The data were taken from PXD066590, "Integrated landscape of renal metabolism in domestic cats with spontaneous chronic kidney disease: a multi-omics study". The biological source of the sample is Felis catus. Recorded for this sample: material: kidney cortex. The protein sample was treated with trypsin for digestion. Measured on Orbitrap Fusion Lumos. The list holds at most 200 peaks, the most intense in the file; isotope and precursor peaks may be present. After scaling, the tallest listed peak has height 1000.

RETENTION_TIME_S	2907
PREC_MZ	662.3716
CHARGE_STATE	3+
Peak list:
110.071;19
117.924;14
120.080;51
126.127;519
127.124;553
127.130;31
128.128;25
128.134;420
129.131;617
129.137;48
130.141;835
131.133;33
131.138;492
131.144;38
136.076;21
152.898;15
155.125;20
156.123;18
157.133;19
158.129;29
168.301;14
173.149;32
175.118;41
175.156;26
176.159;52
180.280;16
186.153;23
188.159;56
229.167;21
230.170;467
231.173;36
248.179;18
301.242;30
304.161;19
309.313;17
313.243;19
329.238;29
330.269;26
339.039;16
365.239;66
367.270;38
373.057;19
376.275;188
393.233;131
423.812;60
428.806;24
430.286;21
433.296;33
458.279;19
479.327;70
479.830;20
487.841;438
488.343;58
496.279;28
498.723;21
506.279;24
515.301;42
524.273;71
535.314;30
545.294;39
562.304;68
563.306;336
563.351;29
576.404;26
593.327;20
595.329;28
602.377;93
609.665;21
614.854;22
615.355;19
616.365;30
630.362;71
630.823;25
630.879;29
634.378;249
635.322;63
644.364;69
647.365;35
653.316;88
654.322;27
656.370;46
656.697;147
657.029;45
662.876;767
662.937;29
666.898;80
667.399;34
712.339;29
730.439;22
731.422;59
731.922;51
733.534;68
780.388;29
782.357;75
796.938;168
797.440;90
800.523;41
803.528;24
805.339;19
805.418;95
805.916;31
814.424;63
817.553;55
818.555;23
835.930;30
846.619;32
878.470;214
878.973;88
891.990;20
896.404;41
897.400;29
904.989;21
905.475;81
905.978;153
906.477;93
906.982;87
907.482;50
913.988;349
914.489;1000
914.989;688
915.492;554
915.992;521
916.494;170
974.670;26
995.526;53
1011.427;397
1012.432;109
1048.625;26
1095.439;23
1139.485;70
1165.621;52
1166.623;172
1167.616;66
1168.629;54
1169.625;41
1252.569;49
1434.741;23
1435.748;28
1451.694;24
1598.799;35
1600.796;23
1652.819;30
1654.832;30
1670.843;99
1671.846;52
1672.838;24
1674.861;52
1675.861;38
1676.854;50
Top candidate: (+229.16)-YMEENDQLK(+229.16)K(+229.16)
Confidence in the match: very high, 99%
Could also be: none
Elemental formula: C79[13C]12H148N17[15N]3O26S; Calculated mass: 1984.0908 Da; Matched intensity: 47%; Bond coverage: 9 of 9; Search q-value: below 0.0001; Taxon: Felis catus; Neutral mass: 1984.093 Da; Residues the ladder does not order: none
Explained peaks: 376.28 is y1+ +K(+229.16) | 733.53 is y2+ +K(+229.16) | 367.27 is y2++ | 846.62 is y3+ +L | 423.81 is y3++ | 974.67 is y4+ +Q | 487.84 is y4++ | 602.38 is y6++ +ND | 666.90 is y7++ +E | 731.42 is y8++ +E | 796.94 is y9++ +M | 393.23 is b1+ +(+229.16)-Y | 524.27 is b2+ +M | 653.32 is b3+ +E | 782.36 is b4+ +E | 896.40 is b5+ +N | 1011.43 is b6+ +D | 1139.49 is b7+ +Q | 1252.57 is b8+ +L | 805.42 is b9++ +K(+229.16) | 479.33 is y4-NH3++ | 365.24 is a1+ | 496.28 is a2+ | 656.37 is p-H2O+++ | 656.70 is p-NH3+++ | 136.08 is imm(Y) | 230.17 is cleaved tag | 126.13 is reporter ion | 127.12 is reporter ion | 127.13 is reporter ion | 128.13 is reporter ion | 128.13 is reporter ion | 129.13 is reporter ion | 129.14 is reporter ion | 130.14 is reporter ion | 131.13 is reporter ion | 131.14 is reporter ion | 131.14 is reporter ion | 231.17 is cleaved tag iso1 | 479.83 is y4-NH3++ iso1 | 488.34 is y4++ iso1 | 654.32 is b3+ iso1 | 657.03 is p-NH3+++ iso1 | 667.40 is y7++ iso1 | 731.92 is y8++ iso1 | 797.44 is y9++ iso1 | 805.92 is b9++ iso1 | 897.40 is b5+ iso1 | 1012.43 is b6+ iso1